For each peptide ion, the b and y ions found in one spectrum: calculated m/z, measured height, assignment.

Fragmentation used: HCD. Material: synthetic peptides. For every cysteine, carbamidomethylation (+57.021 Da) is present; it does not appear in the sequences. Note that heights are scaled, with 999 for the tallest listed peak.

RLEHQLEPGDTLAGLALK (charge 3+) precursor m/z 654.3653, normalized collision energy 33
147.113 (71) [y1]
260.197 (71) [y2]
268.651 (59) [b4++]
270.192 (14) [b2]
331.234 (65) [y3]
332.680 (999) [b5++]
389.222 (291) [b6++]
399.235 (106) [b3]
444.318 (31) [y4]
453.743 (347) [b7++]
501.340 (127) [y5]
502.270 (25) [b8++]
528.308 (213) [y11++]
530.780 (9) [b9++]
536.294 (462) [b4]
572.377 (165) [y6]
588.294 (41) [b10++]
638.818 (39) [b11++]
664.353 (208) [b5]
685.461 (80) [y7]
695.360 (23) [b12++]
730.878 (15) [b13++]
759.389 (47) [b14++]
777.437 (89) [b6]
786.508 (93) [y8]
901.535 (48) [y9]
906.479 (338) [b7]
958.557 (128) [y10]
1055.609 (387) [y11]
1175.580 (12) [b10]
1184.652 (35) [y12]
1276.628 (3) [b11]
1297.736 (12) [y13]

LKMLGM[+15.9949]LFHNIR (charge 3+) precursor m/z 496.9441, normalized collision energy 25
175.119 (15) [y1]
242.186 (124) [b2]
270.156 (13) [y4++]
288.203 (11) [y2]
343.690 (11) [y5++]
345.688 (2) [b6++]
373.227 (44) [b3]
400.232 (6) [y6++]
402.246 (33) [y3]
473.750 (20) [y7++]
475.764 (3) [b8++]
486.311 (9) [b4]
502.261 (187) [y8++]
539.305 (79) [y4]
543.332 (2) [b5]
544.293 (4) [b9++]
558.803 (222) [y9++]
601.315 (5) [b10++]
624.323 (999) [y10++]
657.857 (3) [b11++]
686.373 (51) [y5]
688.370 (95) [y11++]
690.368 (11) [b6]
799.457 (23) [y6]
803.452 (9) [b7]
946.493 (2) [y7]
950.520 (2) [b8]
1003.514 (23) [y8]
1116.598 (3) [y9]

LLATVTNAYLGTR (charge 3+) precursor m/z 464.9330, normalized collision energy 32
175.119 (82) [y1]
227.175 (288) [b2]
276.167 (14) [y2]
298.213 (52) [b3]
305.171 (23) [y5++]
333.188 (667) [y3]
399.260 (82) [b4]
446.272 (999) [y4]
498.329 (44) [b5]
599.376 (25) [b6]
609.336 (419) [y5]
680.373 (120) [y6]
713.419 (56) [b7]
784.456 (123) [b8]
794.416 (87) [y7]
895.463 (158) [y8]
994.532 (37) [y9]

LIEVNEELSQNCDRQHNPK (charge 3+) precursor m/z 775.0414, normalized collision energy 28
227.175 (290) [b2]
356.218 (143) [b3]
358.208 (57) [y3]
692.313 (120) [y11++]
748.855 (196) [y12++]
813.376 (267) [y13++]
877.897 (174) [y14++]
934.919 (543) [y15++]
984.453 (508) [y16++]
1040.479 (251) [b17++]
1048.974 (999) [y17++]
1105.516 (78) [y18++]

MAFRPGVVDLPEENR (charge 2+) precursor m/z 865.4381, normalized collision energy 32
175.119 (203) [y1]
203.085 (73) [b2]
289.162 (406) [y2]
350.153 (44) [b3]
418.204 (170) [y3]
487.250 (10) [b9++]
506.254 (318) [b4]
543.792 (9) [b10++]
547.247 (11) [y4]
612.815 (61) [y11++]
644.300 (133) [y5]
690.865 (22) [y12++]
757.384 (999) [y6]
759.397 (72) [b7]
764.399 (16) [y13++]
858.465 (47) [b8]
872.411 (70) [y7]
971.479 (52) [y8]
973.492 (947) [b9]
1070.548 (17) [y9]
1086.576 (143) [b10]
1127.569 (26) [y10]
1224.622 (374) [y11]
1312.672 (98) [b12]
1441.714 (117) [b13]
1555.757 (41) [b14]

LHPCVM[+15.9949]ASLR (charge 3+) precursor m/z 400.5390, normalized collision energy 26
175.119 (148) [y1]
188.121 (6) [y3++]
251.150 (635) [b2]
254.620 (47) [b4++]
288.203 (120) [y2]
297.157 (55) [y5++]
304.155 (54) [b5++]
375.235 (372) [y3]
377.672 (56) [b6++]
446.272 (999) [y4]
475.233 (209) [y8++]
508.234 (319) [b4]
593.308 (281) [y5]
607.302 (466) [b5]
692.376 (55) [y6]
754.337 (43) [b6]
852.407 (50) [y7]

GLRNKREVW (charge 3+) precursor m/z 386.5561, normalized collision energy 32
171.113 (23) [b2]
205.097 (244) [y1]
285.180 (14) [b5++]
304.166 (15) [y2]
327.214 (45) [b3]
363.230 (290) [b6++]
427.751 (999) [b7++]
441.257 (41) [b4]
477.286 (365) [b8++]
494.278 (58) [y7++]
550.820 (31) [y8++]
569.352 (44) [b5]
589.309 (54) [y4]

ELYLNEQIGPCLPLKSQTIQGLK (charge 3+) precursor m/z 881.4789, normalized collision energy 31
147.113 (55) [y1]
243.134 (418) [b2]
260.197 (22) [y2]
317.218 (115) [y3]
406.197 (257) [b3]
445.277 (87) [y4]
501.801 (17) [y9++]
519.281 (41) [b4]
558.361 (45) [y5]
606.869 (123) [y11++]
633.324 (24) [b5]
659.409 (36) [y6]
663.411 (26) [y12++]
743.427 (28) [y13++]
762.367 (40) [b6]
787.467 (37) [y7]
791.953 (246) [y14++]
820.464 (999) [y15++]
874.499 (143) [y8]
877.006 (299) [y16++]
890.425 (31) [b7]
941.035 (138) [y17++]
1002.594 (42) [y9]
1005.556 (166) [y18++]
1060.531 (36) [b9]
1062.578 (331) [y19++]
1115.678 (29) [y10]
1119.120 (140) [y20++]
1200.651 (79) [y21++]
1212.731 (350) [y11]
1325.815 (47) [y12]
1582.899 (57) [y14]
1639.920 (94) [y15]

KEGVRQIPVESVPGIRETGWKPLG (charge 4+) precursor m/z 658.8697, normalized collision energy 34
189.123 (100) [y2]
258.145 (27) [b2]
285.672 (13) [b5++]
286.176 (999) [y3]
349.701 (82) [b6++]
406.243 (176) [b7++]
414.271 (60) [y4]
437.579 (47) [y12+++]
454.769 (175) [b8++]
504.303 (111) [b9++]
568.825 (100) [b10++]
570.336 (33) [b5]
607.338 (32) [y11++]
608.000 (32) [y17+++]
612.341 (149) [b11++]
655.864 (224) [y12++]
657.372 (15) [y6]
661.875 (37) [b12++]
698.394 (47) [b6]
705.399 (16) [y13++]
740.403 (19) [b20+++]
740.415 (19) [y20+++]
748.915 (52) [y14++]
758.420 (12) [y7]
773.438 (22) [y21+++]
792.445 (45) [y22+++]
795.454 (25) [b15++]
811.478 (138) [b7]
813.436 (72) [y15++]
835.459 (42) [y23+++]
862.970 (32) [y16++]
911.497 (43) [y17++]
1007.600 (22) [b9]
1017.061 (39) [b19++]
1032.068 (14) [y19++]
1110.100 (105) [b20++]
1110.118 (105) [y20++]
1136.642 (10) [b10]
1213.669 (13) [y11]
1223.674 (16) [b11]
1310.722 (41) [y12]
1322.743 (11) [b12]

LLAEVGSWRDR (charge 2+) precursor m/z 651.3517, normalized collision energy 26
175.119 (999) [y1]
227.175 (148) [b2]
298.213 (83) [b3]
438.228 (545) [y7++]
538.268 (113) [y9++]
594.810 (170) [y10++]
1127.584 (691) [b10]

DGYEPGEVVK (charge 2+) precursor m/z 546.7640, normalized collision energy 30
147.113 (141) [y1]
173.056 (45) [b2]
246.181 (36) [y2]
314.687 (78) [y6++]
336.119 (227) [b3]
345.250 (44) [y3]
465.162 (46) [b4]
531.314 (50) [y5]
628.366 (999) [y6]
757.409 (233) [y7]
920.472 (33) [y8]

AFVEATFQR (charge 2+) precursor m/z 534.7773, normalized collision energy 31
175.119 (96) [y1]
219.113 (710) [b2]
303.178 (39) [y2]
318.181 (93) [b3]
376.190 (22) [y6++]
425.725 (27) [y7++]
447.224 (29) [b4]
450.246 (113) [y3]
518.261 (8) [b5]
551.294 (263) [y4]
622.331 (691) [y5]
751.373 (999) [y6]
850.442 (769) [y7]
997.510 (15) [y8]